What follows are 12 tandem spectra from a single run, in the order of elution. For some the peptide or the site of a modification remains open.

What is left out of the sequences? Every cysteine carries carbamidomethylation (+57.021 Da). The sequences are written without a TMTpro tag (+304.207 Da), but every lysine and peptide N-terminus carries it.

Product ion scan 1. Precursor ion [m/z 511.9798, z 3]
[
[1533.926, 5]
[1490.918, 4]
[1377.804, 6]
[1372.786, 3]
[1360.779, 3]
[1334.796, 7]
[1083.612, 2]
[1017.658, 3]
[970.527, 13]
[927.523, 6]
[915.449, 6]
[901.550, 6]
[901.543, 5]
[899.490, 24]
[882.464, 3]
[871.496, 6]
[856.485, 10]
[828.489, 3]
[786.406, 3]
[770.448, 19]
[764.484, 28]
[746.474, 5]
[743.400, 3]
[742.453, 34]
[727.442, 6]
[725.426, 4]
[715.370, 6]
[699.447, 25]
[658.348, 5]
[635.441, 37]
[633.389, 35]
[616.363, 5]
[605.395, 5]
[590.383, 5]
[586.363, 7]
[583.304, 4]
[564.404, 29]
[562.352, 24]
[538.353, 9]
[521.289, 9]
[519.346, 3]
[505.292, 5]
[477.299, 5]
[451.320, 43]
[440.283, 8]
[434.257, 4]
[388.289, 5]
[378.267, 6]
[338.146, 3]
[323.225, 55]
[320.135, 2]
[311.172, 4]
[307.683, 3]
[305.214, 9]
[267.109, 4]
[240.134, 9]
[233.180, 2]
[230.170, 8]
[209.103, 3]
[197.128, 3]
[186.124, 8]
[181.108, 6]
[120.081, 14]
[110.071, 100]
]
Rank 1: unassigned
Observed mass: 1532.918 Da

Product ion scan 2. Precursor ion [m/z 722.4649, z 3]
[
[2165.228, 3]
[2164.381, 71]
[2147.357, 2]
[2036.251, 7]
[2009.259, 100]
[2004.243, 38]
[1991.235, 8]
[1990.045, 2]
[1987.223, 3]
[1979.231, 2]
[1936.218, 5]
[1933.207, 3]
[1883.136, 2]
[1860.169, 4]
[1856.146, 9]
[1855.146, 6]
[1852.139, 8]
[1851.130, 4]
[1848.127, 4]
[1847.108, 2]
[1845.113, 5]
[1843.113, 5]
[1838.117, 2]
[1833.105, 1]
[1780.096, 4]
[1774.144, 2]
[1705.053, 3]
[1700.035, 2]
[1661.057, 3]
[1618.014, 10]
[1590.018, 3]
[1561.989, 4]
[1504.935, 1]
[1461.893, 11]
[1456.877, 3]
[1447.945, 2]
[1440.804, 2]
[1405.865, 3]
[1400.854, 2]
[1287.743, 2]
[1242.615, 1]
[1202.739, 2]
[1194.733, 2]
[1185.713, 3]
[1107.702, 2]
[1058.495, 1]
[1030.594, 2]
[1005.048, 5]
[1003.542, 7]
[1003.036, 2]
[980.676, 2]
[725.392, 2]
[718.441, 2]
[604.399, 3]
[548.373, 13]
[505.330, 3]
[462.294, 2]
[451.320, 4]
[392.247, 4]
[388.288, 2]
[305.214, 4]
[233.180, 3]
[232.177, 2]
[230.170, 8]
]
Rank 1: unidentified
Observed mass: 2164.373 Da
Several fragments fit a peptide of similar m/z: KADALSMDNCK, 3+, precursor 722.40. Ions: y(1) 451.32, y(3) 725.39, y(6) 1058.50, b(5) 1107.70, b(6) 1194.73, y(8) 1242.62, b(8) 1440.80

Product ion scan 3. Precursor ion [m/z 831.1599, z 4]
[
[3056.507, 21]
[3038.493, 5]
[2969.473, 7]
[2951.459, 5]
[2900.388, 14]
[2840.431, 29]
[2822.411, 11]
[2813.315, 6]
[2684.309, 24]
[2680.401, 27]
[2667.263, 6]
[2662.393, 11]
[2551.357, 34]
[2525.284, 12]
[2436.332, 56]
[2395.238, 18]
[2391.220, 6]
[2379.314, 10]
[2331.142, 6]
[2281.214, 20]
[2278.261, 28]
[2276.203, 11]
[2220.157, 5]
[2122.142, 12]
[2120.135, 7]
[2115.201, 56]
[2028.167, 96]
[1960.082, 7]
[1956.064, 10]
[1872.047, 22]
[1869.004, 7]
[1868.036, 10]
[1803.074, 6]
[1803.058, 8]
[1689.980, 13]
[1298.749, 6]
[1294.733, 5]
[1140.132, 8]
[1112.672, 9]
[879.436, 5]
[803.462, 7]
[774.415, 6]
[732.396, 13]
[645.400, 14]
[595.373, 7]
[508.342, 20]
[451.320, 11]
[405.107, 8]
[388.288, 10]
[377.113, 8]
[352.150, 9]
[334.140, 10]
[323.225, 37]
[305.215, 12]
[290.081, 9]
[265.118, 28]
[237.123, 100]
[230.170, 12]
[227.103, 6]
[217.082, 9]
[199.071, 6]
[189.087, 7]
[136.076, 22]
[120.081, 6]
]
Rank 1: no peptide assigned
Observed mass: 3320.610 Da

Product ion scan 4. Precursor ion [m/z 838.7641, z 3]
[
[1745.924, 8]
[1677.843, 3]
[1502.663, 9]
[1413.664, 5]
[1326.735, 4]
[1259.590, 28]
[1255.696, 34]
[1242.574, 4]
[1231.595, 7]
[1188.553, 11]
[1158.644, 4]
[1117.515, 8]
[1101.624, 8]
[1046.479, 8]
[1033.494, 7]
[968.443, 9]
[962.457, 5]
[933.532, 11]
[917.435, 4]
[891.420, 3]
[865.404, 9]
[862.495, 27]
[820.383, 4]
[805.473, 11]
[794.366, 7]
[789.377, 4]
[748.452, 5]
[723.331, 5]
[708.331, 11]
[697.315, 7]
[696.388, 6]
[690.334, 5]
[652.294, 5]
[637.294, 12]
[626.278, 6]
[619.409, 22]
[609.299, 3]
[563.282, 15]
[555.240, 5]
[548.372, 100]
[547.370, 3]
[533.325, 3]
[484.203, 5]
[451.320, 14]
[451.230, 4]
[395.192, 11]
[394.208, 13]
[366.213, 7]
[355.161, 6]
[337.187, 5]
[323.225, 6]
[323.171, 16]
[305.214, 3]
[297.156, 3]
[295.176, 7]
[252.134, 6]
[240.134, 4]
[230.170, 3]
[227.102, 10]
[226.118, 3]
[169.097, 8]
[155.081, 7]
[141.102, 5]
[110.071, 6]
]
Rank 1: unidentified
Observed mass: 2513.270 Da

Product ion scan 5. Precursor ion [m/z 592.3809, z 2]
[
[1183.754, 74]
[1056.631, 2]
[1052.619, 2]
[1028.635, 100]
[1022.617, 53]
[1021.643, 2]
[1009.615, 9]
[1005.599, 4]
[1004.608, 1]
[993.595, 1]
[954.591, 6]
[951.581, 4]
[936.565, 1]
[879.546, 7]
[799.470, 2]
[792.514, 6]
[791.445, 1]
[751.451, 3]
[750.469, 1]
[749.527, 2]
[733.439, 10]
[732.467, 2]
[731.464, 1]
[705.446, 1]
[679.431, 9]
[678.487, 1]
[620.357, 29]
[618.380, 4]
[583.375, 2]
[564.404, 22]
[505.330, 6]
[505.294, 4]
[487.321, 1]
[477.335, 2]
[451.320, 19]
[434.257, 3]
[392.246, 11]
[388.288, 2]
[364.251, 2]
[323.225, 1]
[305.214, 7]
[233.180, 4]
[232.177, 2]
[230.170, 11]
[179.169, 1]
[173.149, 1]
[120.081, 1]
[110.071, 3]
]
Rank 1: none found
Observed mass: 1182.747 Da

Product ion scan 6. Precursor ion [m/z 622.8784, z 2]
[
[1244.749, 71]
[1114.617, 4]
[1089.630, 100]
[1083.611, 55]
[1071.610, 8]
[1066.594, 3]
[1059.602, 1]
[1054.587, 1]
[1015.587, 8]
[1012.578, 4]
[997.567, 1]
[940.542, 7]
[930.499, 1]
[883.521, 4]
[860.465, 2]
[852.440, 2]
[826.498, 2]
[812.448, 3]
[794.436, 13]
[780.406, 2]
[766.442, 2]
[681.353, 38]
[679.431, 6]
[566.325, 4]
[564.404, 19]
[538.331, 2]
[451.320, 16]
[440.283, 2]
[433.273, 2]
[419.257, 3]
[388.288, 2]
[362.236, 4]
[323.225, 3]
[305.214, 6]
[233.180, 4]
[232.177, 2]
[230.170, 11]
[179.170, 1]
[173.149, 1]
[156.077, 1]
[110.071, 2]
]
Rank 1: unassigned
Observed mass: 1243.742 Da

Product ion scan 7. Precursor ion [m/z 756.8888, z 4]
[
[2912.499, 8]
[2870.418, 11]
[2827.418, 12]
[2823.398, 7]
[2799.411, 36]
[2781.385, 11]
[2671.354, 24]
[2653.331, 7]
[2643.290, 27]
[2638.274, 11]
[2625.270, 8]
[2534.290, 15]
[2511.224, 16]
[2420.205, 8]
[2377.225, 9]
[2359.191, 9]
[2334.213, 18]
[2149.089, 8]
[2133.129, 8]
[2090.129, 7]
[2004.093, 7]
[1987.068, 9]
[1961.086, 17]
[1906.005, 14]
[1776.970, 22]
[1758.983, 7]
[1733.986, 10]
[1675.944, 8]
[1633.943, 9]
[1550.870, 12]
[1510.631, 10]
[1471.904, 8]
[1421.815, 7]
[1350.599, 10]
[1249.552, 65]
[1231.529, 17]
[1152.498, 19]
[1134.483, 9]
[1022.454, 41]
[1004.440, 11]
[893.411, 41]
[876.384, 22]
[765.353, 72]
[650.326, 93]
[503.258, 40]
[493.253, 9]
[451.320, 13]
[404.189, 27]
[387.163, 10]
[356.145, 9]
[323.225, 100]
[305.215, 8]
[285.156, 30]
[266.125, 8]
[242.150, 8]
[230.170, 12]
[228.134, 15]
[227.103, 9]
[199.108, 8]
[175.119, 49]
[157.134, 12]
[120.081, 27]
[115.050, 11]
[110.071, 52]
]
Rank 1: not identified
Observed mass: 3023.526 Da

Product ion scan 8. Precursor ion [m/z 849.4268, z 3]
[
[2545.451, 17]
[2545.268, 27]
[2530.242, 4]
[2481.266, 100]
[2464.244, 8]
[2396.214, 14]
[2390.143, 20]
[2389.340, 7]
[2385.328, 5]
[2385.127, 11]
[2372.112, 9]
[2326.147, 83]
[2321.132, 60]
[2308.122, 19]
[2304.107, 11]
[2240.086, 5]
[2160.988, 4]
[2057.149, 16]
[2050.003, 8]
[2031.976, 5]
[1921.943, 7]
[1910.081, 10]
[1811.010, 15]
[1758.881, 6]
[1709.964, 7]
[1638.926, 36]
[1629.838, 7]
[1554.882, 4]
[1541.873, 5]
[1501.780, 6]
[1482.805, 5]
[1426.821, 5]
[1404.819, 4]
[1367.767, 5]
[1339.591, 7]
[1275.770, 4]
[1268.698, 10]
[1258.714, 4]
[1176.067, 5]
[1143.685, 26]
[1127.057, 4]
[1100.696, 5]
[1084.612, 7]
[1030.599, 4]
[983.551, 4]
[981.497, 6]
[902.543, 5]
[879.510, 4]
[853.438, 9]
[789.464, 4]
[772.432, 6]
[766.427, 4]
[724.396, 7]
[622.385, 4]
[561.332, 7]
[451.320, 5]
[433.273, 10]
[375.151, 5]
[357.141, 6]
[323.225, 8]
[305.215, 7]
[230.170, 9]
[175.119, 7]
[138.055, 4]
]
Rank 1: unidentified
Observed mass: 2545.259 Da
Several fragments fit a peptide of similar m/z: YSLKPNDQILAEDK, 3+, precursor 849.49. Ions: y(1) 451.32, y(4) 766.43, y(5) 879.51, b(4) 1100.70, b(7) 1426.82, b(8) 1554.88

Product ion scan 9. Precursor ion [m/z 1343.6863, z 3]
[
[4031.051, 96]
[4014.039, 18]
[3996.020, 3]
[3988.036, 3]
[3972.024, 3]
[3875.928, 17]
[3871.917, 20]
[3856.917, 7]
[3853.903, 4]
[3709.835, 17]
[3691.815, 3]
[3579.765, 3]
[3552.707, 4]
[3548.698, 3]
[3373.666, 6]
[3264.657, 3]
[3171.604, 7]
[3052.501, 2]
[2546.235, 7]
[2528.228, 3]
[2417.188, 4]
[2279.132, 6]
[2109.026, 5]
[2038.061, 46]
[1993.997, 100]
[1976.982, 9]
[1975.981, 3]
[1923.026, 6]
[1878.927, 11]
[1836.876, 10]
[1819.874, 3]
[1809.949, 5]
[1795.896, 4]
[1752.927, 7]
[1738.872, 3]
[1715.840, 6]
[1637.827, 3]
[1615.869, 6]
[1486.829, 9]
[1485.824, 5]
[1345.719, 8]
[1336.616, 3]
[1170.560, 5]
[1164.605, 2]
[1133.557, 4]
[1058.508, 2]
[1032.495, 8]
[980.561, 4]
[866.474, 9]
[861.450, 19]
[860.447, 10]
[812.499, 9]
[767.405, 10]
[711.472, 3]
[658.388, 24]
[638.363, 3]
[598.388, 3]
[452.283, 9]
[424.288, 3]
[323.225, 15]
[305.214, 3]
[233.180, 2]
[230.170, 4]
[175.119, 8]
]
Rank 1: no confident match
Observed mass: 4028.037 Da

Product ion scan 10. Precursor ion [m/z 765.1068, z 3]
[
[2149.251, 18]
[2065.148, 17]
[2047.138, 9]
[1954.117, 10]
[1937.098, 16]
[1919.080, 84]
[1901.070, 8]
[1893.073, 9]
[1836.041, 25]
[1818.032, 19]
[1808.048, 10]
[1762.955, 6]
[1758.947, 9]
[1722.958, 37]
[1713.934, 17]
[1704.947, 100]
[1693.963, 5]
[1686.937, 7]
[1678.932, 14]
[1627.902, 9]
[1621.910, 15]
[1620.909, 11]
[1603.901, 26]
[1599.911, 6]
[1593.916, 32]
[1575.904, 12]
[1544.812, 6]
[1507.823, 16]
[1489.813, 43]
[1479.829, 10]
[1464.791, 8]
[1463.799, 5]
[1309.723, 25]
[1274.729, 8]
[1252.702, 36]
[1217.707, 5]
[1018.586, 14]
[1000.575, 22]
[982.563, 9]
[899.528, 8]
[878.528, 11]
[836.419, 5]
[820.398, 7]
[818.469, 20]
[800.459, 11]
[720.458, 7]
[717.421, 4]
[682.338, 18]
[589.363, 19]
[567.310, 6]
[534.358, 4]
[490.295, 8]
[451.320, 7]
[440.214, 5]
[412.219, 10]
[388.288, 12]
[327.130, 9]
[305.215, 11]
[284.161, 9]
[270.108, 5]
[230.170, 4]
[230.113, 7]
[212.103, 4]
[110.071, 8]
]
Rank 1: no peptide assigned
Observed mass: 2292.299 Da

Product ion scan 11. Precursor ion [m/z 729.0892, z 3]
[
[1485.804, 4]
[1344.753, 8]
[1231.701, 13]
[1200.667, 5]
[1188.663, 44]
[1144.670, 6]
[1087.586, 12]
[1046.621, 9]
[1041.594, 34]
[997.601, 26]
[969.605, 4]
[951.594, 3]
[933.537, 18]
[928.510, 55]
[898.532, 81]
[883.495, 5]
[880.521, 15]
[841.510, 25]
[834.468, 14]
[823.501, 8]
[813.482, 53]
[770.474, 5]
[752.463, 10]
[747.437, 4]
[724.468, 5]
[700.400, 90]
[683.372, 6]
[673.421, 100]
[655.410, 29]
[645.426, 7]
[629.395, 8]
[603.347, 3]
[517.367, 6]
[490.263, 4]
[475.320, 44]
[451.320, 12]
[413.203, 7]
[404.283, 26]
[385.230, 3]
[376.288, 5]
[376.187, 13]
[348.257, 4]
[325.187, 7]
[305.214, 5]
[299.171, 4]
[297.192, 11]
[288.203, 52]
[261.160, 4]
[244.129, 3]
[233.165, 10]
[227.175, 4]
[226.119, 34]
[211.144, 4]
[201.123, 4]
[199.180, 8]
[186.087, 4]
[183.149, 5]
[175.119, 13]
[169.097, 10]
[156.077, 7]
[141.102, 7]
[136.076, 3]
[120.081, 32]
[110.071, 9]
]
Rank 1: no reliable match
Observed mass: 2184.246 Da

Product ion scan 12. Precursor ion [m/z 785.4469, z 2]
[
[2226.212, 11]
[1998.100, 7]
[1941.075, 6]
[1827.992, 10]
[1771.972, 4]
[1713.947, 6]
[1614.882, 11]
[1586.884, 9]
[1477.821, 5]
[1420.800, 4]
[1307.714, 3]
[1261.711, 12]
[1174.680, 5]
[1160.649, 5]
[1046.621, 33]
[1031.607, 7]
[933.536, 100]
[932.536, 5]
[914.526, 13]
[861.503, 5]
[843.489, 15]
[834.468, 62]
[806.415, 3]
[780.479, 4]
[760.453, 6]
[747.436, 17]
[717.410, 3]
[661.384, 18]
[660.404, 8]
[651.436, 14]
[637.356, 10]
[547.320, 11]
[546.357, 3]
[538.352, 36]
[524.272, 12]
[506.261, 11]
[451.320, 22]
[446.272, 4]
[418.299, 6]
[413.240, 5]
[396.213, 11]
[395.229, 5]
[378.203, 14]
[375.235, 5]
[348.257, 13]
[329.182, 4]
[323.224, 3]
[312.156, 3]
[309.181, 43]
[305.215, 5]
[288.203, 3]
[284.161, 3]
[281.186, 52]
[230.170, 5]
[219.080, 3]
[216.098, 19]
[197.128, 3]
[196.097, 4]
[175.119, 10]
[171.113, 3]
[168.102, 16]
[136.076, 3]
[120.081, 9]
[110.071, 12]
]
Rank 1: unassigned
Observed mass: 1568.879 Da

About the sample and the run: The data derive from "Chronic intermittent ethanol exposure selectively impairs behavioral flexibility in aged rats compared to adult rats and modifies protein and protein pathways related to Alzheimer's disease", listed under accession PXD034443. Source organism: Rattus norvegicus. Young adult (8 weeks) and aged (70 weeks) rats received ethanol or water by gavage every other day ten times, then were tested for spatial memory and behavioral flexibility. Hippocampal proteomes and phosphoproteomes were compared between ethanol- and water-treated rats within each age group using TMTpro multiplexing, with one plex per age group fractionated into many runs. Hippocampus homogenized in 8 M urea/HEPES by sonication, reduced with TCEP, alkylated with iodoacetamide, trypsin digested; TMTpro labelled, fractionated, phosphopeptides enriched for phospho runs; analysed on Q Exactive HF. Sample details: material: hippocampus; time: young adult (8 weeks old at start); tmt mix: ethanol gavage and water gavage rats; fraction: 7. The digest was prepared with trypsin. MS/MS acquired on Q Exactive HF.